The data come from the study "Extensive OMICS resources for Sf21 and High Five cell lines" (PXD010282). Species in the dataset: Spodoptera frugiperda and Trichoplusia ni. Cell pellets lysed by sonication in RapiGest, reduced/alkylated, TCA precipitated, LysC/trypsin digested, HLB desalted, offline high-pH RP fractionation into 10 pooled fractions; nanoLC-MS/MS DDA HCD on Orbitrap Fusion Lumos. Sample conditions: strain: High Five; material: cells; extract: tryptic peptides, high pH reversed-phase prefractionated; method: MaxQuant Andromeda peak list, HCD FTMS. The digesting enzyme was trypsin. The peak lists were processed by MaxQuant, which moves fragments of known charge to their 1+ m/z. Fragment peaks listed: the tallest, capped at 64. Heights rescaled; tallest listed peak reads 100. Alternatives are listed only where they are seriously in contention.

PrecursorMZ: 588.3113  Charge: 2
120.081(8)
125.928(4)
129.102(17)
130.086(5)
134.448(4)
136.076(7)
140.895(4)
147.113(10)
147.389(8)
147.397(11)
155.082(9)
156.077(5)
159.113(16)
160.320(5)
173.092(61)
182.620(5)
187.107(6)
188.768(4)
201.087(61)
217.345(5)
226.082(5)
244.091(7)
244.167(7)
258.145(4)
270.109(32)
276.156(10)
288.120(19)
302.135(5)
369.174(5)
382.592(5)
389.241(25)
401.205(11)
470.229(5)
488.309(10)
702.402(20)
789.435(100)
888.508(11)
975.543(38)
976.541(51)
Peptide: AESVSDVVIEK
Confidence: 99%
Other candidates: n/a
Elemental formula: C50H86N12O20
Theoretical neutral mass: 1174.6081 Da
Mass error: -0.1 ppm
Matched intensity: 75%
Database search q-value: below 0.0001
Species: Trichoplusia ni
Precursor neutral mass: 1174.608 Da
Order taken from the database: A1-E2, D6-V7
Matched peaks:
* 789.435 = y7
* 173.092 = a2
* 201.087 = b2
* 975.543 = y9
* 270.109 = b3-H2O
* 389.241 = y3
* 702.402 = y6
* 288.120 = b3
* 129.102 = y1-H2O
* 159.113 = internal-SV-CO
* 401.205 = internal-VSDV
* 888.508 = y8
* 147.113 = y1
* 276.156 = y2
* 488.309 = y4
* 187.107 = internal-SV
* 302.135 = internal-VSD
* 369.174 = b4-H2O
* 130.086 = y1-NH3
* 258.145 = y2-H2O